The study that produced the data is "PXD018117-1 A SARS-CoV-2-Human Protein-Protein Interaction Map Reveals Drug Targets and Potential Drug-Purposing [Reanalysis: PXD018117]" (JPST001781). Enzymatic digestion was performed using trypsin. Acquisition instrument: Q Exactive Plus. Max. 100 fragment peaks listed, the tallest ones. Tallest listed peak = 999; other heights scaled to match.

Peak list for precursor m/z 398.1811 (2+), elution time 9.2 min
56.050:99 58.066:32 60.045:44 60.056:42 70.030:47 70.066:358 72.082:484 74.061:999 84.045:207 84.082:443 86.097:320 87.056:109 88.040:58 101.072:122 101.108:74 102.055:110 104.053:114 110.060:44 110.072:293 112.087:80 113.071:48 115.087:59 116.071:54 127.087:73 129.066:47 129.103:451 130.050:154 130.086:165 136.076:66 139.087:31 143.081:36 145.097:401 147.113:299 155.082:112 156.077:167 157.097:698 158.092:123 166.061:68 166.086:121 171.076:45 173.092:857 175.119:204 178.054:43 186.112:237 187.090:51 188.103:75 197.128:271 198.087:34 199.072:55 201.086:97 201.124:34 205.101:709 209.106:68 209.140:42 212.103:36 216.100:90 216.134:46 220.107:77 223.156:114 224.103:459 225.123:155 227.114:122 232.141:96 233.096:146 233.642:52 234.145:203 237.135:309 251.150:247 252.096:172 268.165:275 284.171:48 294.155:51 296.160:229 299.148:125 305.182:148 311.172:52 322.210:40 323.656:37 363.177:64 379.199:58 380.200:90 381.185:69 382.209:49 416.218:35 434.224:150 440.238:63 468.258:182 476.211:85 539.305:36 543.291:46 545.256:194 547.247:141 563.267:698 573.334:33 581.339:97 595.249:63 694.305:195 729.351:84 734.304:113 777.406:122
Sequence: TMEEASK
Match confidence: firm
PTMs: none | Formula: C31H54N8O14S | Precursor error: -0.5 ppm | Explained intensity: 34% | Measured neutral mass: 794.348 Da
Identified fragments:
60.045 immonium S
74.061 a1
84.045 immonium E-H2O
84.082 immonium K-NH3
101.108 immonium K
102.055 immonium E
104.053 immonium M
129.103 y1-H2O
130.086 y1-NH3
147.113 y1
205.101 a2
216.134 y2-H2O
233.096 b2
234.145 y2
305.182 y3
416.218 y4-H2O
434.224 y4
545.256 y5-H2O
563.267 y5
694.305 y6